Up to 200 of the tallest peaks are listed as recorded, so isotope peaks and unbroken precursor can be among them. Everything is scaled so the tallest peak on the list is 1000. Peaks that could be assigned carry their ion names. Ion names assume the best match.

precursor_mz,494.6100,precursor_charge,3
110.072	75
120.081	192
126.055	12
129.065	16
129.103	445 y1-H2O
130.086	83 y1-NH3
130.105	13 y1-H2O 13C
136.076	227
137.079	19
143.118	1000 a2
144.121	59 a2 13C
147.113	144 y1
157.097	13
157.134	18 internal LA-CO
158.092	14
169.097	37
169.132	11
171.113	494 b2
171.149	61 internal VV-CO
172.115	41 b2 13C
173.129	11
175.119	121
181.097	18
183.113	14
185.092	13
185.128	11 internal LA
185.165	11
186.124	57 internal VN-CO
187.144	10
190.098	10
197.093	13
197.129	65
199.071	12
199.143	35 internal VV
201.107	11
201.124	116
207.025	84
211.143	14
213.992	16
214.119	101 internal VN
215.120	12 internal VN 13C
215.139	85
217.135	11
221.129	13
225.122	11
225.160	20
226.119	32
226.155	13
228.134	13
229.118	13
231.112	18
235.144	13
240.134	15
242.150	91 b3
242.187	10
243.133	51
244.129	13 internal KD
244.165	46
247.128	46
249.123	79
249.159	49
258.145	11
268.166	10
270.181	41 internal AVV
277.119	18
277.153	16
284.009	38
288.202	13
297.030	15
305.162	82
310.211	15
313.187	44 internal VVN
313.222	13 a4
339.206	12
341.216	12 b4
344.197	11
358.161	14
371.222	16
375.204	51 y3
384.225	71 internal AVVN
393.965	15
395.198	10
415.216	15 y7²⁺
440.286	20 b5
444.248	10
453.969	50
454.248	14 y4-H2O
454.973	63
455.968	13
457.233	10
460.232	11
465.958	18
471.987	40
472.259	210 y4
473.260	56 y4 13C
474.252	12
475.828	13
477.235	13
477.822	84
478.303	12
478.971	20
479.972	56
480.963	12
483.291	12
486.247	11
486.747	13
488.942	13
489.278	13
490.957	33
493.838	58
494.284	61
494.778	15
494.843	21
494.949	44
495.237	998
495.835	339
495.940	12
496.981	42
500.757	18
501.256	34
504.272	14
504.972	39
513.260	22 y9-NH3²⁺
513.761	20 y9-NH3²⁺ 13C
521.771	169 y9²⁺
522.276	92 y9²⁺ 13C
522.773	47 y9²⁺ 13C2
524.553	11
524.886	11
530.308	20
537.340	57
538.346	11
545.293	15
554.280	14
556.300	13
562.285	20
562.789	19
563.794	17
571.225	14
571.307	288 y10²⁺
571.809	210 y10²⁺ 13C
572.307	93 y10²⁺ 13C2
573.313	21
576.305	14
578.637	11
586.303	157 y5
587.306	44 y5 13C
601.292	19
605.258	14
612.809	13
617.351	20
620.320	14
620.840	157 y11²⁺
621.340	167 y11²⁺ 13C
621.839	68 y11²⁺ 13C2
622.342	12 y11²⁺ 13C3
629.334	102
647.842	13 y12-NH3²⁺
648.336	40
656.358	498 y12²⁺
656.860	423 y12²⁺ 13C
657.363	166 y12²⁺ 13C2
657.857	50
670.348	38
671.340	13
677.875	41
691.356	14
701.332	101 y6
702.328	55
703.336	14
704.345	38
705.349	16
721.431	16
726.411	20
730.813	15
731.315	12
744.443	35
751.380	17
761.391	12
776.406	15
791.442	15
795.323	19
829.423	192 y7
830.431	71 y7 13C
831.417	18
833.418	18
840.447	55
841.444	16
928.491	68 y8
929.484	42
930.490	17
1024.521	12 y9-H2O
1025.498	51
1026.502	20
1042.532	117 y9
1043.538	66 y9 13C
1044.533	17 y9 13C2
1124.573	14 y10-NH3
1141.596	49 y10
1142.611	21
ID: GLAVVNVKDNPPMK (99%)
Modified residues: none
Chemical formula: C65H112N18O19S
Theoretical neutral mass: 1480.8072 Da
Intensity explained: 55%
Stretches of unproven order: G1-L2, P12-M13

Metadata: The sample was obtained from Homo sapiens. Fragmentation = HCD.